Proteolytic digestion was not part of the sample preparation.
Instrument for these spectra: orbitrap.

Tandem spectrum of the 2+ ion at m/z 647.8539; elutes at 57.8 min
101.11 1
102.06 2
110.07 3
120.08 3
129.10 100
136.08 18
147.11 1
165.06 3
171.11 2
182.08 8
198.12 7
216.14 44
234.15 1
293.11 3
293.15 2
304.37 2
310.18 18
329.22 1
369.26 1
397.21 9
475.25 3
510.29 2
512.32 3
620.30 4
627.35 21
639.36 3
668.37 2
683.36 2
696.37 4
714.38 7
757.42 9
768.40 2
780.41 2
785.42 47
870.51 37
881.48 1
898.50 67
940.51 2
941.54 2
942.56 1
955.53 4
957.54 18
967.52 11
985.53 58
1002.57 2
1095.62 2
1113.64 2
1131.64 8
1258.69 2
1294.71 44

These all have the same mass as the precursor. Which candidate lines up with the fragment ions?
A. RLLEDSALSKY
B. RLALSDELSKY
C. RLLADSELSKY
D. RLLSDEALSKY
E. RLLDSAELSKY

Best fit: A
The number of matched b and y ions is 12 for A, 8 for B, 8 for C, 9 for D and 8 for E.

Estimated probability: 99%
Matched peaks: 101.11 (Imm-K), 102.06 (Imm-E), 136.08 (Imm-Y), 182.08 (y1), 198.12 (int SK-H2O), 216.14 (int SK), 293.15 (y2-NH3), 310.18 (y2), 329.22 (int LSK), 397.21 (y3), 510.29 (y4), 512.32 (b4), 627.35 (b5), 668.37 (y6), 696.37 (b6-H2O), 714.38 (b6), 757.42 (a7), 768.40 (b7-NH3), 785.42 (b7), 870.51 (a8), 881.48 (b8-NH3), 898.50 (b8), 957.54 (a9), 967.52 (b9-H2O), 985.53 (b9), 1095.62 (b10-H2O), 1113.64 (b10), 1294.71 (precursor)